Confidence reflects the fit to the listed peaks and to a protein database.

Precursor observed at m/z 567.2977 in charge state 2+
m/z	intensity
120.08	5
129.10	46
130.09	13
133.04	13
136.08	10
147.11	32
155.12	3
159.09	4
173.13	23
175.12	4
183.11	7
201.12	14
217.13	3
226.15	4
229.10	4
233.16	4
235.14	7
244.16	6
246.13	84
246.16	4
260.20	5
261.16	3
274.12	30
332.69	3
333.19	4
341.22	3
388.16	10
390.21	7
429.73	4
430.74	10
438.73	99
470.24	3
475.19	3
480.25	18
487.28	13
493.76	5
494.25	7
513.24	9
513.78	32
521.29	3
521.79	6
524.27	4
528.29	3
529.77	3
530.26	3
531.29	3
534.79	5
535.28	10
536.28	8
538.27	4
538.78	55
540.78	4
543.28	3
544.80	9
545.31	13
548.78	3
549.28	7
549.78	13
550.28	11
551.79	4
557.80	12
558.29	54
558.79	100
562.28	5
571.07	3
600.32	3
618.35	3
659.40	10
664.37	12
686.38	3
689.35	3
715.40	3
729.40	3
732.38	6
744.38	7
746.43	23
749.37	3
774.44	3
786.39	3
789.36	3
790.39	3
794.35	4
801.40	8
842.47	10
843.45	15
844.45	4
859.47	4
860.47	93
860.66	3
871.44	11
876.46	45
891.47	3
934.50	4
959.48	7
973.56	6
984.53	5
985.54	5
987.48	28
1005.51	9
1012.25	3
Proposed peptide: C(+57.02)LNSLRGWK
Chance of being right: 0.99
Intensity explained: 54%; Bond coverage: 7 of 8; Order taken from the database: L5-R6
Peak identities:
- y1-H2O, 129.10
- y1-NH3, 130.09
- a1, 133.04
- y1, 147.11
- imm. W, 159.09
- internal-SL-CO, 173.13
- internal-SL-H2O, 183.11
- internal-SL, 201.12
- a2, 246.13
- b2, 274.12
- y2, 333.19
- b3, 388.16
- y3, 390.21
- y7²⁺, 430.74
- y8²⁺, 487.28
- b8²⁺, 494.25
- p-H2O²⁺, 558.29
- p-NH3²⁺, 558.79
- y5, 659.40
- y6-NH3, 729.40
- b6, 744.38
- y6, 746.43
- b7, 801.40
- y7-H2O, 842.47
- y7-NH3, 843.45
- y7, 860.47
- a8, 959.48
- y8, 973.56
- b8, 987.48

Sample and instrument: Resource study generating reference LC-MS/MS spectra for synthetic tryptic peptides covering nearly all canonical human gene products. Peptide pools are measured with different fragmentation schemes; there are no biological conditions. Sample conditions: run type: standard. Acquired with HCD fragmentation. Origin: chemical peptide synthesis.